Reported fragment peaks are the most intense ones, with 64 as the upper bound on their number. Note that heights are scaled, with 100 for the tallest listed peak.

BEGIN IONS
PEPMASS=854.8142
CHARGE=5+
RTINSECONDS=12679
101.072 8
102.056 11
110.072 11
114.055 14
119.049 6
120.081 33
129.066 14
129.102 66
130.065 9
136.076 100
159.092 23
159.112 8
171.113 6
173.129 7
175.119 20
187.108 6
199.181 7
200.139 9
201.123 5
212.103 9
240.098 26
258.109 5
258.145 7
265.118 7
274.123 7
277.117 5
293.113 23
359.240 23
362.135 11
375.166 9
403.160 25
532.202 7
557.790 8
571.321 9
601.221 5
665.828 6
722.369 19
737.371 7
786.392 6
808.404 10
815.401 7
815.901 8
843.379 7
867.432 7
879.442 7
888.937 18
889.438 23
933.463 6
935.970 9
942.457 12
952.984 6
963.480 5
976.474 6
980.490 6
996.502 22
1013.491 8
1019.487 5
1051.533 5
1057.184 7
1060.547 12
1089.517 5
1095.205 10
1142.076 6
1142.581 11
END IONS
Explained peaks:
y1	175.119
y3	359.240
y10(2+)	557.790
y12(2+)	665.828
y13(2+)	722.369
y15(2+)	815.401
y16(2+)	888.937
y17(2+)	952.984
y18(2+)	996.502
y19(2+)	1060.547
y20(2+)	1142.076
y24(3+)	933.463
y25(3+)	976.474
b2	240.098
b3	403.160
b4	532.202
y19-H2O(2+)	1051.533
b5-H2O	601.221
a2	212.103
a3	375.166
int. SV-CO	159.112
int. VA	171.113
int. LS-CO	173.129
int. SV	187.108
int. AK	200.139
int. LS	201.123
int. QE	258.109
int. SVA	258.145
int. YE-CO	265.118
int. YE	293.113
imm. Q	101.072
imm. E	102.056
imm. F	120.081
imm. Y	136.076
imm. W	159.092
y15(2+) isotope	815.901
y16(2+) isotope	889.438
y20(2+) isotope	1142.581
Ranking:
- [Gln->pyro-Glu]-QQYESVAAKNLQEAEEWYKSKFADLSEAANRNNDALR (prob. 90%)
Modified residues: cyclisation to pyroglutamate on the N-terminus
Molecular formula: C185H281N53O64
Theoretical neutral mass: 4269.0363 Da
Bond coverage: 16 of 36
Organism: Homo sapiens
Precursor neutral mass: 4269.035 Da
Residues whose order the peaks leave open: Q1-Q2, S5-Q12, A14-W17, A23-D24, S26-E27, A28-D34, A35-L36

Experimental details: Sampled organism(s): Homo sapiens. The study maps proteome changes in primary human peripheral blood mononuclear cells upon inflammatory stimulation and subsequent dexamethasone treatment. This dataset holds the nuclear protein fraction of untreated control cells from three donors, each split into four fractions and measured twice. Sample details: material: peripheral blood mononuclear cells; treatment: untreated control; extract: nuclear proteins; method: Q Exactive LC-MS/MS. The peptides result from digestion with trypsin. Dissociation method: HCD.